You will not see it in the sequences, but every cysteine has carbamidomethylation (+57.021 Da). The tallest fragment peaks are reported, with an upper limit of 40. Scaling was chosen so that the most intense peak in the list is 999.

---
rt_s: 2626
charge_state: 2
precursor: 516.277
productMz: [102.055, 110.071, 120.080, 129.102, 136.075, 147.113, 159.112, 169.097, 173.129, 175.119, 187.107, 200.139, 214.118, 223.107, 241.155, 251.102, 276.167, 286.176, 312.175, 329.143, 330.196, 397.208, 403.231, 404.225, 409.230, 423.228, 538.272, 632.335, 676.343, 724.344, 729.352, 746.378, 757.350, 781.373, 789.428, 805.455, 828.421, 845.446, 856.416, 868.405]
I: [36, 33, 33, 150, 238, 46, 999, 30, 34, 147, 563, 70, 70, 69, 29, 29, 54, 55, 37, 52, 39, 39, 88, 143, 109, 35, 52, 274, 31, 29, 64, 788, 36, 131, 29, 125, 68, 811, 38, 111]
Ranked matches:
* SVVNDIQTR (confidence 99%)
Modified residues: none
Calculated mass: 1030.5407 Da
Matched intensity: 71%
Backbone bonds with an ion: 6 of 8
Annotation:
159.11,a2
169.10,b2-H2O
175.12,y1
187.11,b2
214.12,internal VN
276.17,y2
286.18,b3
329.14,internal VND
404.23,y3
423.23,y7 2+
632.34,y5
729.35,y6-NH3
746.38,y6
828.42,y7-NH3
845.45,y7

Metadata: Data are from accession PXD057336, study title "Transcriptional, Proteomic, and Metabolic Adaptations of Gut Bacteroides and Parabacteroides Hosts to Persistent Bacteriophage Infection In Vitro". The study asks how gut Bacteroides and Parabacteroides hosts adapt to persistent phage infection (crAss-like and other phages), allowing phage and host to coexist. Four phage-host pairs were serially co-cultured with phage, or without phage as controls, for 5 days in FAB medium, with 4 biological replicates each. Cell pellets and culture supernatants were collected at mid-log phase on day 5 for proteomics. The protease here was trypsin. Instrument: Orbitrap Exploris 480; fragmentation: HCD.